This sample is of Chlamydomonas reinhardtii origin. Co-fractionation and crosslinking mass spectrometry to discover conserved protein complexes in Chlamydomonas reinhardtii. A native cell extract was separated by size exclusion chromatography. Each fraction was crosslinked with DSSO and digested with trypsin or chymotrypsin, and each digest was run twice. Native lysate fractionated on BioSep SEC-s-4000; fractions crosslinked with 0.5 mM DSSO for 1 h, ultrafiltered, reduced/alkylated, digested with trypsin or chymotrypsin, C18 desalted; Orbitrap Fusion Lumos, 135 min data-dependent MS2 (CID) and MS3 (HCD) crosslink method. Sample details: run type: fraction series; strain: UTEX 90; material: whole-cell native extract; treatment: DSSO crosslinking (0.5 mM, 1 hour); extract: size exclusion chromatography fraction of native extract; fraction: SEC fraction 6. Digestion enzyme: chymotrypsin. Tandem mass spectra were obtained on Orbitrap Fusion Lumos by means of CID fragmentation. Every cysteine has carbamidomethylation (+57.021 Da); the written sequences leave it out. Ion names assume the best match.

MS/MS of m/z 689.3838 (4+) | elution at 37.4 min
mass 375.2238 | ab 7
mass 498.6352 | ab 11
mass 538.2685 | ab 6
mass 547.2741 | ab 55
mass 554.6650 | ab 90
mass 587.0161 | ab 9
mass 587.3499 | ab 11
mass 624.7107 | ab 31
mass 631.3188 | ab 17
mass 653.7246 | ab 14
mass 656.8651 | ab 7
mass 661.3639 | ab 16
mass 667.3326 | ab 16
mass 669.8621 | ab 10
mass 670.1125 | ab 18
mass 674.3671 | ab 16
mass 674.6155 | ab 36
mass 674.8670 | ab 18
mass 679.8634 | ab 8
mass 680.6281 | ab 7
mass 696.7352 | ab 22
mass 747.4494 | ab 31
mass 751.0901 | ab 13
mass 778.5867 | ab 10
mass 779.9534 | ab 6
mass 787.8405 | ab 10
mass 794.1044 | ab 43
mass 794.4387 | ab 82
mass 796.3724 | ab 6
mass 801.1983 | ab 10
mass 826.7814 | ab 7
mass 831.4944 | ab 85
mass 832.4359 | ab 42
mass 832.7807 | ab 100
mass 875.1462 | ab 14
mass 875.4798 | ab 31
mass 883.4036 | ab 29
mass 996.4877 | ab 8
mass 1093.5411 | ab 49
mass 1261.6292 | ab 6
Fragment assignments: y3 375.2238 | b13^3 498.6352 | y9-H2O^2 538.2685 | y9^2 547.2741 | b15^3 554.6650 | b16^3 587.0161 | b16^3+i 587.3499 | b17^3 624.7107 | y11^2 631.3188 | b18^3 653.7246 | y5 667.3326 | b19^3 696.7352 | b13^2 747.4494 | b20^3 751.0901 | b21^3 794.1044 | b21^3+i 794.4387 | y6 796.3724 | b15^2 831.4944 | b23^3 875.1462 | b23^3+i 875.4798 | y7 883.4036 | y8 996.4877 | y9 1093.5411 | y11 1261.6292
Best hit: VTNIRTRKGLKPEPAPLSEYEDKL
Certainty: 0.90
Next best: none
Precursor mass error: -0.5 ppm
Share of listed intensity explained: 68%
Backbone bonds with an ion: 9 of 23
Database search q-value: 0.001
Source protein: Elongation factor Tu, chloroplastic (CHLRE_12g516200v5, A8JHX9)
Position in protein: 822-845
Precursor neutral mass: 2753.506 Da
Order not fixed by the main ion series: V1-E13, P14-A15, D22-K23